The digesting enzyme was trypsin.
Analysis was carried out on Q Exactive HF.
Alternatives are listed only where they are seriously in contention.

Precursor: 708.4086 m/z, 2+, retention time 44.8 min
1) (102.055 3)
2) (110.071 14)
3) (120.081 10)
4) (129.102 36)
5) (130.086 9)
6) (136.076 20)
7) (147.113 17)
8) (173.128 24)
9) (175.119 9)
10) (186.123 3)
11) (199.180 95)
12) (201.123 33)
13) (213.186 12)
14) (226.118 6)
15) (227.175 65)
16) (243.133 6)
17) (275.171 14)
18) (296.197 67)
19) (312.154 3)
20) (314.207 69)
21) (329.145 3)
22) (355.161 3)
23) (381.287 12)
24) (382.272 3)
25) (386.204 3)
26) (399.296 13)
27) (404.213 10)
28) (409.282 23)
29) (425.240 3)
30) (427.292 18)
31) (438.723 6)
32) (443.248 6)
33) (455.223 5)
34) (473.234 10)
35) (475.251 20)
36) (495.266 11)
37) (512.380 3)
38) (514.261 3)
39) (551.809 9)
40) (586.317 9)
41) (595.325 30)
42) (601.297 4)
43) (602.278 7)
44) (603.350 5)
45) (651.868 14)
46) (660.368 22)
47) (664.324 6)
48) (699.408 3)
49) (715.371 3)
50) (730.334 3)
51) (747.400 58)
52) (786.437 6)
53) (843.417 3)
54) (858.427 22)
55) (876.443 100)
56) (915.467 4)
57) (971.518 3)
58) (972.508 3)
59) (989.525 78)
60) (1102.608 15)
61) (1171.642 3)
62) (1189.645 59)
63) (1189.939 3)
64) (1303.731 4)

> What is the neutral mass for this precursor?
A neutral mass of 1414.803 Da follows from (m/z − 1.00728) × 2.

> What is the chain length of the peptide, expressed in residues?
Length: 14 residues.

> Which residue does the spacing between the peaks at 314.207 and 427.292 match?
Difference 113.085, in line with leucine or isoleucine (L/I) (residue mass 113.084).

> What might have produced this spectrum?
ILSLIESGKAEGAK
Probability: 99%

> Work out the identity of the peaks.
immonium E 102.055, y_1-H2O 129.102, y_1-NH3 130.086, y_1 147.113, internal GK 186.123, a_2 199.180, y_2-NH3 201.123, b_2 227.175, internal IE 243.133, y_3 275.171, b_3-H2O 296.197, b_3 314.207, internal AEGA 329.145, y_4-H2O 386.204, a_4 399.296, y_4 404.213, b_4-H2O 409.282, b_4 427.292, y_9(2+) 438.723, internal SLIE 443.248, y_5 475.251, y_10(2+) 495.266, y_11(2+) 551.809, y_6-NH3 586.317, y_12(2+) 595.325, y_6 603.350, y_13(2+) 651.868, y_7 660.368, precursor-H2O(2+) 699.408, y_8 747.400, y_9-H2O 858.427, y_9 876.443, y_10-H2O 971.518, y_10-NH3 972.508, y_10 989.525, y_11 1102.608, y_12-H2O 1171.642, y_12 1189.645

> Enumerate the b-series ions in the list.
b2, b3 and b4.

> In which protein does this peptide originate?
Aldehyde dehydrogenase (DPMN_143499, A0A9D4GH85), residues 349 to 362; the same sequence is also encoded elsewhere (other genes: 1).

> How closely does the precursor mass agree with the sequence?
The mass error is -0.4 ppm, as the calculated m/z is 708.4088.

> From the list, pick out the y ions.
y1, y3, y4, y5, y6, y7, y8, y9, y10, y11, y12 and y13.